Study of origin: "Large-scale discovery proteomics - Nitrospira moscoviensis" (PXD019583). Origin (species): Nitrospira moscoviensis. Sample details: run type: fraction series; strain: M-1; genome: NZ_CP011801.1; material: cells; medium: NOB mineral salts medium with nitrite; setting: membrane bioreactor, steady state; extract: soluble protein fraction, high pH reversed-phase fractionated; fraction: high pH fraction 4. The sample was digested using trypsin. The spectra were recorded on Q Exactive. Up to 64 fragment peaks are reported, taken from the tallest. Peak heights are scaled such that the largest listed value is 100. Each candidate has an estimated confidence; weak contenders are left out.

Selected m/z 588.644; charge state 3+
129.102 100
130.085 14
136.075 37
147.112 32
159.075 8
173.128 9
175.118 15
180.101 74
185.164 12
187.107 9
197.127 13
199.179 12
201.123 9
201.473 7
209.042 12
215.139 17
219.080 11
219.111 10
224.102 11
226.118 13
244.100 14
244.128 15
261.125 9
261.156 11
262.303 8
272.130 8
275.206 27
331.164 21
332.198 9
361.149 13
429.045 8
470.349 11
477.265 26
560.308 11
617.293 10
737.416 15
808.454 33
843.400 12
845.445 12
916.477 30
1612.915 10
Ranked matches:
- SGKDQQQALAFLSDKK - highly likely, 90%
Elemental formula: C76H126N22O26 | Calculated monoisotopic mass: 1762.9214 Da | Share of listed intensity explained: 38% | Backbone bonds with an ion: 6 of 15 | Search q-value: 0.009 | Protein match: Putative (Glutamate-ammonia-ligase) adenylyltransferase, subunit A (Modular protein) (NITMOv2_1289, A0A0K2GAU2) | Taxon: Nitrospira moscoviensis
Annotation: y1-H2O = 129.102, y1-NH3 = 130.085, y1 = 147.112, y3-NH3^2 = 187.107, y2 = 275.206, internal-LAF = 332.198, y4 = 477.265, y6 = 737.416, y7 = 808.454, b8 = 843.400